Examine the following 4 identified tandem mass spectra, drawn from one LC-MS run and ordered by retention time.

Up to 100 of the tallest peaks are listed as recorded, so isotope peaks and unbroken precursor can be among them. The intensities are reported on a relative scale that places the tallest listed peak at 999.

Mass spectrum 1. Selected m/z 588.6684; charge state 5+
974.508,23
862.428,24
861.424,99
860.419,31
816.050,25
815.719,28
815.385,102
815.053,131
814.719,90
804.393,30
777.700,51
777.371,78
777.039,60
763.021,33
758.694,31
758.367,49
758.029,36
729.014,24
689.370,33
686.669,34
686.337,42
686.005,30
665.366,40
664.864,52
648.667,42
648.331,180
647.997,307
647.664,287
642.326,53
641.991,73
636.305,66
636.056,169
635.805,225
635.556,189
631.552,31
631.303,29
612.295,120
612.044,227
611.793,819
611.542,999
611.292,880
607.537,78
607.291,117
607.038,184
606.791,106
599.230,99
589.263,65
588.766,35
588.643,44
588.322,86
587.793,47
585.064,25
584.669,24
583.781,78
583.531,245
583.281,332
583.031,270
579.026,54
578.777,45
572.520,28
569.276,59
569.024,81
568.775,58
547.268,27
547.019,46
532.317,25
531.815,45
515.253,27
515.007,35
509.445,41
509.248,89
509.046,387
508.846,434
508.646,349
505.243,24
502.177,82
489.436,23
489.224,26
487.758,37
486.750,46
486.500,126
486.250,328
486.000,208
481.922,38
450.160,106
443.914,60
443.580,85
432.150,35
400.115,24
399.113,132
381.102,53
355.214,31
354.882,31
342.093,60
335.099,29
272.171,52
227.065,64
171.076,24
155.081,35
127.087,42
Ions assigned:
272.171 y2
531.815 y9++
354.882 y9+++
664.864 y11++
443.580 y11+++
481.922 y12+++
647.664 y16+++
686.005 y17+++
729.014 y18+++
758.029 y19+++
777.039 y20+++
227.065 b2-H2O
342.093 b3-H2O
399.113 b4-H2O
585.064 precursor-H2O^5
355.214 y9+++ 13C
400.115 b4-H2O 13C
443.914 y11+++ 13C
532.317 y9++ 13C
647.997 y16+++ 13C
648.331 y16+++ 13C2
648.667 y16+++ 13C3
665.366 y11++ 13C
686.337 y17+++ 13C
686.669 y17+++ 13C2
758.367 y19+++ 13C
777.371 y20+++ 13C
777.700 y20+++ 13C2
Possible peptides:
1) Q(deam)DDGPPGSEDPERDDHEGQPRPRVPR, probability 85%
2) QDDGPPGSEDPERDDHEGQPRPRVPR with an M+1 precursor, probability 5%
The extra dalton could be deamidation or an isotope peak.
Intensity explained: 18%; Organism: Homo sapiens; Stretches of unproven order: Q1-P6, P11-D14, H16-E17, G18-V24, P25-R26

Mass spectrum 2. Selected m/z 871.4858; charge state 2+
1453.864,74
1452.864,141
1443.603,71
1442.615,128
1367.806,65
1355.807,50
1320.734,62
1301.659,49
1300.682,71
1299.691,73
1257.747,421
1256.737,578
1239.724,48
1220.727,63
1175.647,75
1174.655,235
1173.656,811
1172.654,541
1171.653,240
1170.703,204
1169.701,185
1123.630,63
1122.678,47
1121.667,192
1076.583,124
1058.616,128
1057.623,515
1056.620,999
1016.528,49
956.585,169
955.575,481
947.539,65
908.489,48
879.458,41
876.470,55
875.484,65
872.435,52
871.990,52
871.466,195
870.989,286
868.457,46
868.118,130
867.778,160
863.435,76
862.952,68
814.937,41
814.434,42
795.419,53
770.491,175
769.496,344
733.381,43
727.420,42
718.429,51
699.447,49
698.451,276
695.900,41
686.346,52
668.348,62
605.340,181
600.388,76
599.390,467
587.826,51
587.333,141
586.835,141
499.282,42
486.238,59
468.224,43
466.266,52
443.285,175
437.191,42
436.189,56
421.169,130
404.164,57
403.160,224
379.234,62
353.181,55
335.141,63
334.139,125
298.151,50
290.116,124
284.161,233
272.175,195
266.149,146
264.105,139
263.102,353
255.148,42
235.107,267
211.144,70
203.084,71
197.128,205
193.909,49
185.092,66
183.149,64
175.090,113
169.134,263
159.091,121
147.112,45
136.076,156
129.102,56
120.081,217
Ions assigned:
443.285 y4
599.390 y5
698.451 y6
769.496 y7
955.575 y8
1056.620 y9
1169.701 y10
1256.737 y11
1355.807 y12
1452.864 y13
203.084 b2
290.116 b3
486.238 b5
686.346 b7
1299.691 b12
1239.724 y11-NH3
718.429 y13-NH3++
468.224 b5-H2O
668.348 b7-H2O
175.090 a2
266.149 internal SPV-H2O
284.161 internal SPV
159.091 immonium W
600.388 y5 13C
956.585 y8 13C
1057.623 y9 13C
1170.703 y10 13C
1257.747 y11 13C
1453.864 y13 13C
Possible peptides:
1) MASPVSITWAVRPLTL, probability 99%
Intensity explained: 43%; Organism: Homo sapiens; Stretches of unproven order: M1-A2, P13-L16

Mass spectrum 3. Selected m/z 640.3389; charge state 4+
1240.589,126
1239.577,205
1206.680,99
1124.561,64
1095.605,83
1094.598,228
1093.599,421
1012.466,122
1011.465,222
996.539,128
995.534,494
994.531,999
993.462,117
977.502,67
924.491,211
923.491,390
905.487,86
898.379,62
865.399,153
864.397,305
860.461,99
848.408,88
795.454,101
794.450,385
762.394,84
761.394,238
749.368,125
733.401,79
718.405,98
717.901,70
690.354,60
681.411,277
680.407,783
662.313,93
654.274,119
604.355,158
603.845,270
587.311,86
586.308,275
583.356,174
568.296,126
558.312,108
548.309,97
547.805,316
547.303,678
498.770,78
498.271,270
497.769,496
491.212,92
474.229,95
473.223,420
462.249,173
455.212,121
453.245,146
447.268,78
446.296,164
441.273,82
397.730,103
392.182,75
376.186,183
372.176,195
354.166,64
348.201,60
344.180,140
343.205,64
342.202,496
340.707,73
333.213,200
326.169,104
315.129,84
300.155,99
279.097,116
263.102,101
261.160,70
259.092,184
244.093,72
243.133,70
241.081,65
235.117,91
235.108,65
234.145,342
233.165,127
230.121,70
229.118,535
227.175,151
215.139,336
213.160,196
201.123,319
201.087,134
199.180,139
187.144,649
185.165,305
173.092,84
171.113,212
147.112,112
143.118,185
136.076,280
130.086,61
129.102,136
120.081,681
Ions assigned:
147.112 y1
234.145 y2
333.213 y3
446.296 y4
583.356 y5
680.407 y6
340.707 y6++
794.450 y7
397.730 y7++
923.491 y8
462.249 y8++
994.531 y9
497.769 y9++
1093.599 y10
547.303 y10++
1206.680 y11
603.845 y11++
717.901 y13++
905.487 y16++
215.139 b2
344.180 b3
473.223 b4
586.308 b5
749.368 b6
864.397 b7
1011.465 b8
1239.577 b10
129.102 y1-H2O
130.086 y1-NH3
453.245 y8-H2O++
977.502 y9-NH3
326.169 b3-H2O
455.212 b4-H2O
568.296 b5-H2O
993.462 b8-H2O
187.144 a2
558.312 a5
143.118 internal VA-CO
171.113 internal VA
173.092 internal AE-CO
185.165 internal LV-CO
199.180 internal LL-CO
201.087 internal AE
201.123 internal LD-CO
213.160 internal LV
227.175 internal LL
229.118 internal LD
233.165 internal FL-CO
235.108 internal DF-CO
235.117 internal PH
241.081 internal EE-H2O
243.133 internal LE
244.093 internal EN
259.092 internal EE
261.160 internal FL
263.102 internal DF
279.097 internal YD
300.155 internal VAE
315.129 internal AEN
342.202 internal LDL
348.201 internal PHL
354.166 internal LEE-H2O
372.176 internal LEE
376.186 internal DFL
392.182 internal IYD
441.273 internal DLLV
447.268 internal PHLV
491.212 internal DFLD
120.081 immonium F
136.076 immonium Y
230.121 internal LD 13C
343.205 internal LDL 13C
474.229 b4 13C
498.271 y9++ 13C
498.770 y9++ 13C2
547.805 y10++ 13C
548.309 y10++ 13C2
587.311 b5 13C
681.411 y6 13C
718.405 y13++ 13C
795.454 y7 13C
865.399 b7 13C
924.491 y8 13C
995.534 y9 13C
996.539 y9 13C2
1012.466 b8 13C
1094.598 y10 13C
1095.605 y10 13C2
1240.589 b10 13C
Possible peptides:
1) TLEEIYDFLDLLVAENPHLVSK, probability 99%
Intensity explained: 94%; Organism: Homo sapiens; Stretches of unproven order: T1-L2

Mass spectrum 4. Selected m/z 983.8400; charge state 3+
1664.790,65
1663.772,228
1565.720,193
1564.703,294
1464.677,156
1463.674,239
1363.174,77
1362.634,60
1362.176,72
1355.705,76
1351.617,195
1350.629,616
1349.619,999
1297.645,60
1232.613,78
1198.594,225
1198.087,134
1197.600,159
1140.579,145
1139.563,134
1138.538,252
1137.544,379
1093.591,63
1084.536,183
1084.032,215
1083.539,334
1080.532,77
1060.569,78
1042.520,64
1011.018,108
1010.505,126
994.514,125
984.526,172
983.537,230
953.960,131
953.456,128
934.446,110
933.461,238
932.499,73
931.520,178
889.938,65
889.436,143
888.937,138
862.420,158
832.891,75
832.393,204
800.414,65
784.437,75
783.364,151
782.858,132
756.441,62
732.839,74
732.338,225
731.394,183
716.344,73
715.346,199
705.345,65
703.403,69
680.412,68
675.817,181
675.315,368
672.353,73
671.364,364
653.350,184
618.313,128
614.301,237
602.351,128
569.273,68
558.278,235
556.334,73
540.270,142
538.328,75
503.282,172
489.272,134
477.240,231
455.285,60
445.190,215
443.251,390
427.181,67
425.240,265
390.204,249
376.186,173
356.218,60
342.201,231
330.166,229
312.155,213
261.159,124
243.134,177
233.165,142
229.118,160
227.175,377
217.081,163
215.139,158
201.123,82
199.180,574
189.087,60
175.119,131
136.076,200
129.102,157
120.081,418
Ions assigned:
175.119 y1
390.204 y3
477.240 y4
614.301 y5
715.346 y6
862.420 y7
933.461 y8
1080.532 y9
1137.544 y10
569.273 y10++
1349.619 y12
675.315 y12++
1463.674 y13
732.338 y13++
1564.703 y14
782.858 y14++
1663.772 y15
832.393 y15++
888.937 y16++
953.456 y17++
1083.539 y19++
1197.600 y21++
1362.176 y24++
227.175 b2
342.201 b3
443.251 b4
556.334 b5
671.364 b6
784.437 b7
931.520 b8
425.240 b4-H2O
538.328 b5-H2O
653.350 b6-H2O
199.180 a2
189.087 internal ST
201.123 internal VT
215.139 internal TL
217.081 internal DT
229.118 internal LD
233.165 internal IF-CO
243.134 internal LE
261.159 internal IF
312.155 internal LDT-H2O
330.166 internal LDT
356.218 internal LEI
376.186 internal DIF
445.190 internal DTLD
455.285 internal LEIV
489.272 internal LDIF
120.081 immonium F
675.817 y12++ 13C
716.344 y6 13C
732.839 y13++ 13C
783.364 y14++ 13C
832.891 y15++ 13C
889.436 y16++ 13C
889.938 y16++ 13C2
953.960 y17++ 13C
1084.032 y19++ 13C
1084.536 y19++ 13C2
1138.538 y10 13C
1350.629 y12 13C
1464.677 y13 13C
1664.790 y15 13C
Possible peptides:
1) ILDTLDIFLEIVTNPDGFAFTHSTNR, probability 99%
Intensity explained: 75%; Organism: Homo sapiens; Stretches of unproven order: P15-D16, T24-N25

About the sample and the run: The sample analysed here came from Homo sapiens. Peptide fragmentation: HCD.